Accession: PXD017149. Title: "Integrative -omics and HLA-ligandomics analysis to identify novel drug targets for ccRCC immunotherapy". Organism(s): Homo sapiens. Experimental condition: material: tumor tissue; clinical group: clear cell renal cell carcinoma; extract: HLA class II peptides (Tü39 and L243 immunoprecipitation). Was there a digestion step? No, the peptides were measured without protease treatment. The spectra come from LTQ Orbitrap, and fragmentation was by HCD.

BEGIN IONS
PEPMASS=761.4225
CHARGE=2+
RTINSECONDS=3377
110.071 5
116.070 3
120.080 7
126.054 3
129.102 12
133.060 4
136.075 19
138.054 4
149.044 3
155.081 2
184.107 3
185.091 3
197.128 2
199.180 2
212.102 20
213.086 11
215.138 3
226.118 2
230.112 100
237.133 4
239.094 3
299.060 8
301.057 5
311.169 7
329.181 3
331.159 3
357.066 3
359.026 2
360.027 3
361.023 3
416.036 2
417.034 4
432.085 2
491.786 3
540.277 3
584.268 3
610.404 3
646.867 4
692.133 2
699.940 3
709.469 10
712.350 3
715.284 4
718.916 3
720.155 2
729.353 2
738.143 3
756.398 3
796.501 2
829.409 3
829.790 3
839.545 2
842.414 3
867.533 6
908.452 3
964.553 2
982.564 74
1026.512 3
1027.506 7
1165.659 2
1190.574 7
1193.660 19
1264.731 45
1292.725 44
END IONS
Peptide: LLGRVAVSADPNVPN
How sure: 0.99
Theoretical neutral mass: 1520.8311 Da; Cleavages seen: 8 of 14; Organism: Homo sapiens
Annotated peaks:
ion	m/z
y1	133.06
internal VP	197.13
a2	199.18
y2-H2O	212.10
y2-NH3	213.09
y2	230.11
y3-H2O	311.17
y3	329.18
b10^2	491.79
y5	540.28
b6	610.40
b13^2	646.87
b7	709.47
b8	796.50
a9	839.55
b9	867.53
b10-H2O	964.55
b10	982.56
a12	1165.66
b12	1193.66
a13	1264.73
b13	1292.73